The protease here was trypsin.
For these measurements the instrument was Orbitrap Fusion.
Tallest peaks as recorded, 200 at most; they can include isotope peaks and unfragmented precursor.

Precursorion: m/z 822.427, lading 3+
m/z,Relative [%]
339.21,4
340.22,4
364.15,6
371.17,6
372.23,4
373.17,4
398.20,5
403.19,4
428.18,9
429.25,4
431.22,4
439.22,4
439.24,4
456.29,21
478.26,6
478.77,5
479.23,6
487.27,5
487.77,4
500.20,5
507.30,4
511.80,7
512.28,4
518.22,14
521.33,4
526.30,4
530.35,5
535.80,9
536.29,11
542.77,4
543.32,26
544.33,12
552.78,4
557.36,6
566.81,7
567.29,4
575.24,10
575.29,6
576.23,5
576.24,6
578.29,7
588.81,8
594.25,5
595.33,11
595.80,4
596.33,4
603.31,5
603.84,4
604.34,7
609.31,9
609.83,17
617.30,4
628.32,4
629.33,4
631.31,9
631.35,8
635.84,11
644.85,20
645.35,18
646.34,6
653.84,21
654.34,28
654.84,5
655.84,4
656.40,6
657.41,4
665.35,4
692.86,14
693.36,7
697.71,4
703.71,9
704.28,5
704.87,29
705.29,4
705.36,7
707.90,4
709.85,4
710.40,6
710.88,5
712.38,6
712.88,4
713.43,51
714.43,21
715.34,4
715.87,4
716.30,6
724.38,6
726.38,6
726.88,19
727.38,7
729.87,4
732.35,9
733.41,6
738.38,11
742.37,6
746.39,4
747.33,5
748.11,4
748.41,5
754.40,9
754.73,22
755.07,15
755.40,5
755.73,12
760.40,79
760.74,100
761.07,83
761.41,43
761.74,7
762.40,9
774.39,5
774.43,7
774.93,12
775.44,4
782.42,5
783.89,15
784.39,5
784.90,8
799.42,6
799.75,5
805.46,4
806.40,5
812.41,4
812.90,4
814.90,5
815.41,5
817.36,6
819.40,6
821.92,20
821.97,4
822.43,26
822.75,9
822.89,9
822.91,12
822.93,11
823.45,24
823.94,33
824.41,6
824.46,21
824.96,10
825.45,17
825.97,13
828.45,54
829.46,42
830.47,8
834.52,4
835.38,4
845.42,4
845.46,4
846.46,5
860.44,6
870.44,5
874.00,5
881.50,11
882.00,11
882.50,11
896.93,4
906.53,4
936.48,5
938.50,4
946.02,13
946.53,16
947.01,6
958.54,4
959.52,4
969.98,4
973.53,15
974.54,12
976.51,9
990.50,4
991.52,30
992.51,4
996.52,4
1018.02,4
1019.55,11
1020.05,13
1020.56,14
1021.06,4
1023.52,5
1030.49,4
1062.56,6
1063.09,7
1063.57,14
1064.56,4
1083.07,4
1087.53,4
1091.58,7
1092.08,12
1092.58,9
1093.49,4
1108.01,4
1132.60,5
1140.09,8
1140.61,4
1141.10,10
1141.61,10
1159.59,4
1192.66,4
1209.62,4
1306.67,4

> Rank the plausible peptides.
1) ADPGSFELTKLPFAYDGLSPALR	firm

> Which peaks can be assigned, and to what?
456.29 = y_4, 543.32 = y_5 +S, 656.40 = y_6 +L, 713.43 = y_7 +G, 828.45 = y_8 +D, 991.52 = y_9 +Y, 1062.56 = y_10 +A, 1209.62 = y_11 +F, 1306.67 = y_12 +P, 653.84 = y_12++, 774.43 = y_14++ +KL, 881.50 = y_16++ +LT, 946.02 = y_17++ +E, 1019.55 = y_18++ +F, 1091.58 = y_20++ +GS, 1140.09 = y_21++ +P, 760.40 = y_21+++, 428.18 = b_5, 575.24 = b_6 +F, 704.28 = b_7 +E, 817.36 = b_8 +L, 1159.59 = b_11 +TKL, 819.40 = b_15++, 526.30 = y_5-NH3, 644.85 = y_12-H2O++, 1083.07 = y_20-NH3++, 896.93 = b_17-NH3++, 822.43 = p+++, 364.15 = internal SFE, 373.17 = internal DGLS, 518.22 = internal PGSFE, 631.31 = internal PGSFEL, 544.33 = y_5 M+1, 645.35 = y_12-H2O++ M+1, 654.34 = y_12++ M+1, 654.84 = y_12++ M+2, 657.41 = y_6 M+1, 705.29 = b_7 M+1, 714.43 = y_7 M+1, 760.74 = y_21+++ M+1, 761.07 = y_21+++ M+2, 761.41 = y_21+++ M+3, 774.93 = y_14++ M+1, 829.46 = y_8 M+1, 830.47 = y_8 M+2, 882.00 = y_16++ M+1, 882.50 = y_16++ M+2, 992.51 = y_9 M+1, 1020.05 = y_18++ M+1, 1020.56 = y_18++ M+2, 1021.06 = y_18++ M+3, 1092.08 = y_20++ M+1, 1092.58 = y_20++ M+2